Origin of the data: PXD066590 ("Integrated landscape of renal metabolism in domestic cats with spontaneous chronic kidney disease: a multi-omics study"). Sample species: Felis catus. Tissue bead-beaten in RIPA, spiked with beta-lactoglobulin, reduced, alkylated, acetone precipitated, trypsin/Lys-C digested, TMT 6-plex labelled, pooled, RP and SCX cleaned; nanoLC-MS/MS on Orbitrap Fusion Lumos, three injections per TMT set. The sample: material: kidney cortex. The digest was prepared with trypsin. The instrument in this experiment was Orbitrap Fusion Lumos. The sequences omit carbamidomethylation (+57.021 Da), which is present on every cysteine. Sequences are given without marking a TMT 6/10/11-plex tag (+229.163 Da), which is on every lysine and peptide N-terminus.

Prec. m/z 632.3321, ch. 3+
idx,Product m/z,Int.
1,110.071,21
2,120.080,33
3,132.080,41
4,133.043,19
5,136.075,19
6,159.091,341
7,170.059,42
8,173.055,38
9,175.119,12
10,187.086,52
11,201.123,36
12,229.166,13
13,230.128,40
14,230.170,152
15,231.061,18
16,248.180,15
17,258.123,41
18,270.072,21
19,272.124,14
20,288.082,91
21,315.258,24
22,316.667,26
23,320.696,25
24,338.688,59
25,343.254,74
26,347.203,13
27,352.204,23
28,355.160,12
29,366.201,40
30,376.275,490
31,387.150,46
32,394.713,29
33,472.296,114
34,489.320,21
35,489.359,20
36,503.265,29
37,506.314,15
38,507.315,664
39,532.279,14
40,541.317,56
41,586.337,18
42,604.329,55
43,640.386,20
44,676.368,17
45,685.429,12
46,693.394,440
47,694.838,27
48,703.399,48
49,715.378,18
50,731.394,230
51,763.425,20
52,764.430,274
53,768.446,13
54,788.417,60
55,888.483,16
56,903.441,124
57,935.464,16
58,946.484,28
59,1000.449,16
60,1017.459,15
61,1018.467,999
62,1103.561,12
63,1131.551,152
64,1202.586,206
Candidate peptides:
  IECVGDDIAWMK (99%)
Modifications: only the fixed ones
Elemental formula: C78[13C]8H137N17[15N]2O24S2
Precursor error: +0.5 ppm
Explained intensity: 86%
Cleavages seen: 10 of 11
Protein: Phosphoenolpyruvate carboxykinase, cytosolic [GTP] (PCK1, A0ABI7WKA3)
Location: 305-316
Measured neutral mass: 1893.974 Da
Residues the ladder does not order: C3-V4
Peaks accounted for: imm(C(cam)) 133.043, imm(W) 159.091, internal GD 173.055, internal AW-CO 230.128, intact tag 230.170, internal DD 231.061, internal AW 258.123, internal VGD 272.124, internal GDD 288.082, a1 315.258, y3-NH3^2+ 338.688, b1 343.254, y3^2+ 347.203, y1 376.275, internal VGDD 387.150, b2 472.296, y2 507.315, a3 604.329, y3-NH3 676.368, y3 693.394, a4 703.399, b4 731.394, y4 764.430, b5 788.417, b6 903.441, b7-H2O 1000.449, b7 1018.467, a8 1103.561, b8 1131.551, b9 1202.586